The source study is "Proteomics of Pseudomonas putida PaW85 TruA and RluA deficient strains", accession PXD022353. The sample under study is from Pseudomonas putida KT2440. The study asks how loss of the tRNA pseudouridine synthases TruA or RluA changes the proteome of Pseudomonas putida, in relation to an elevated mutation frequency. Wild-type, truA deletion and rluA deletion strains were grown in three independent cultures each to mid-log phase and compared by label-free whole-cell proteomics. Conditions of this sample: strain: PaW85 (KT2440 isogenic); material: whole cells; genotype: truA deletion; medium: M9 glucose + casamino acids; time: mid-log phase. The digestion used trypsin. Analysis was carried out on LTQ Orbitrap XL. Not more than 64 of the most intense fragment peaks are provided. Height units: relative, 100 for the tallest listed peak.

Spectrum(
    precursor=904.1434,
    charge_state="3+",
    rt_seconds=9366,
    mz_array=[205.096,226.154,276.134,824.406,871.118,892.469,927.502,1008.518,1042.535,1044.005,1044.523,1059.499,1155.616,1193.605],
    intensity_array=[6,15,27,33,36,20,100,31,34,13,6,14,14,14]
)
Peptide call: VPKEQLGISTTTYHLDPEYLHIR (0.60)
Fragment annotation: y7 927.50, y8 1042.54, y9 1155.62, y17++ 1008.52, y20++ 1193.61, y22+++ 871.12, b16++ 892.47, int. PK 226.15